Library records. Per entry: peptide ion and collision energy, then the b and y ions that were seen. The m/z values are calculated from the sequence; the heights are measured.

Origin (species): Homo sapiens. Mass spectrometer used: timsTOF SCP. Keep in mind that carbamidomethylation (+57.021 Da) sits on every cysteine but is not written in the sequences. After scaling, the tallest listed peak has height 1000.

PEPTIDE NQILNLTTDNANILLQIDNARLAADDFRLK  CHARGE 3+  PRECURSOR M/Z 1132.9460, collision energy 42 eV
(243.109 | 292) <b2>
(356.193 | 938) <b3>
(469.277 | 653) <b4>
(563.366 | 500) <y4>
(583.320 | 375) <b5>
(678.393 | 507) <y5>
(696.404 | 479) <b6>
(797.452 | 556) <b7>
(864.457 | 417) <y7>
(1127.569 | 1000) <b10>
(1135.634 | 236) <y20++>
(1192.656 | 312) <y21++>
(1351.217 | 653) <y24++>

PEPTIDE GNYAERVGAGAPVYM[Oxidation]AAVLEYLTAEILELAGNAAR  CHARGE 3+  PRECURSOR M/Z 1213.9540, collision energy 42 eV
(246.156 | 558) <y2>
(317.193 | 291) <y3>
(431.236 | 704) <y4>
(488.258 | 756) <y5>
(559.295 | 704) <y6>
(672.379 | 762) <y7>
(801.421 | 250) <y8>
(847.901 | 1000) <b17++>
(914.505 | 395) <y9>
(1156.573 | 680) <b22++>
(1156.632 | 326) <y11>
(1328.717 | 453) <y13>
(1541.284 | 820) <b29++>

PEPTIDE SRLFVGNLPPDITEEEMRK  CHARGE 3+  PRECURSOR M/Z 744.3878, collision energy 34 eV
(444.259 | 682) <b8++>
(461.719 | 786) <y7++>
(504.293 | 377) <b4>
(563.297 | 331) <y4>
(655.367 | 844) <b12++>
(660.383 | 688) <b6>
(672.827 | 1000) <y11++>
(692.340 | 480) <y5>
(729.369 | 279) <y12++>
(774.426 | 968) <b7>
(814.901 | 65) <y14++>
(821.382 | 149) <y6>
(864.435 | 182) <y15++>
(887.510 | 325) <b8>
(899.455 | 604) <b16++>
(1247.594 | 286) <y10>

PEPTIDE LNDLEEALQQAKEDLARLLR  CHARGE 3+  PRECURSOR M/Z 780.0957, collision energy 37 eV
(343.161 | 1000) <b3>
(371.258 | 924) <y6++>
(428.772 | 878) <y7++>
(557.341 | 458) <y9++>
(557.388 | 802) <y4>
(656.888 | 527) <y11++>
(720.918 | 786) <y12++>
(777.460 | 855) <y13++>
(812.978 | 374) <y14++>
(877.500 | 443) <y15++>
(942.021 | 656) <y16++>
(1056.076 | 870) <y18++>

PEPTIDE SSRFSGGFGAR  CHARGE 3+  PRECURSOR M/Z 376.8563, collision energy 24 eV
(225.627 | 1000) <y4++>
(303.178 | 758) <y3>
(450.246 | 670) <y4>
(507.267 | 780) <y5>
(521.265 | 385) <y10++>
(622.294 | 802) <b6>
(651.321 | 934) <y7>
(679.316 | 813) <b7>
(826.384 | 648) <b8>

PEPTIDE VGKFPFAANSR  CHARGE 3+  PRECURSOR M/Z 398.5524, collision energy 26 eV
(262.151 | 604) <y2>
(285.192 | 241) <b3>
(376.194 | 568) <y3>
(381.698 | 536) <y7++>
(432.261 | 614) <b4>
(447.231 | 1000) <y4>
(455.233 | 500) <y8++>
(518.268 | 950) <y5>
(519.280 | 245) <y9++>
(529.313 | 882) <b5>
(665.337 | 527) <y6>
(676.382 | 191) <b6>
(747.419 | 295) <b7>
(762.389 | 777) <y7>
(909.458 | 336) <y8>